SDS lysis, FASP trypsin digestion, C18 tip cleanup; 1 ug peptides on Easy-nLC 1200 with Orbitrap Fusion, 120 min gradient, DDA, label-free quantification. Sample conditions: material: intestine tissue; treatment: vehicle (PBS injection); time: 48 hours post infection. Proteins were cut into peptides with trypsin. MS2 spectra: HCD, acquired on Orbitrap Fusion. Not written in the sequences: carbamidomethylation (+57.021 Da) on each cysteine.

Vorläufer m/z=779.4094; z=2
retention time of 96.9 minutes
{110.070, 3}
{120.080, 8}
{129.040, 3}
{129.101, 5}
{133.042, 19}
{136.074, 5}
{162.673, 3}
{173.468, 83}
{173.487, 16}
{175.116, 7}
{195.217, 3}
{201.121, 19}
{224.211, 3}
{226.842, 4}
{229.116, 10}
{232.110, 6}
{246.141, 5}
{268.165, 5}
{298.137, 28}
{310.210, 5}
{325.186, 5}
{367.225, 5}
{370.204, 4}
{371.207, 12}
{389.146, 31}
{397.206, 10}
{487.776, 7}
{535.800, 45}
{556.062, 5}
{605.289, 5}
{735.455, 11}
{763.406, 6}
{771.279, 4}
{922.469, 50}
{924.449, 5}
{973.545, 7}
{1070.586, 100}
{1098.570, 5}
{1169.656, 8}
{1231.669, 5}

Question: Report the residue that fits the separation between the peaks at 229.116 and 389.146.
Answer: Measured gap 160.030 versus residue mass 160.031: a match to cysteine (C) with carbamidomethylation.

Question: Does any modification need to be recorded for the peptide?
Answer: No reportable modification.

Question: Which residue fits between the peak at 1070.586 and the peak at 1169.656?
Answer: The gap equals 99.070 and corresponds to valine (V), which has a residue mass of 99.068.

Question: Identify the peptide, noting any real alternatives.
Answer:
- DICVPPLLFDVNR: secure

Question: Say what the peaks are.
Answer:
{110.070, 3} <?>
{120.080, 8} <immonium F>
{129.040, 3} <?>
{129.101, 5} <?>
{133.042, 19} <immonium C(cam)>
{136.074, 5} <?>
{162.673, 3} <?>
{173.468, 83} <?>
{173.487, 16} <?>
{175.116, 7} <y1>
{195.217, 3} <?>
{201.121, 19} <a2>
{224.211, 3} <?>
{226.842, 4} <?>
{229.116, 10} <b2>
{232.110, 6} <?>
{246.141, 5} <?>
{268.165, 5} <?>
{298.137, 28} <?>
{310.210, 5} <?>
{325.186, 5} <?>
{367.225, 5} <?>
{370.204, 4} <?>
{371.207, 12} <y3-NH3>
{389.146, 31} <b3>
{397.206, 10} <?>
{487.776, 7} <?>
{535.800, 45} <y9++>
{556.062, 5} <?>
{605.289, 5} <?>
{735.455, 11} <?>
{763.406, 6} <y6>
{771.279, 4} <?>
{922.469, 50} <?>
{924.449, 5} <?>
{973.545, 7} <y8>
{1070.586, 100} <y9>
{1098.570, 5} <?>
{1169.656, 8} <y10>
{1231.669, 5} <?>

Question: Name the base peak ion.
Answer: The ion y9 gives the peak at m/z 1070.586; it corresponds to the last 9 residues (PPLLFDVNR), charge 1+.

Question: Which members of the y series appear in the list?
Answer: y1, y6, y8, y9 and y10.

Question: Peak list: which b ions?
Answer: b2 and b3.

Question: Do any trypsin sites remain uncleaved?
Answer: Missed sites: 0.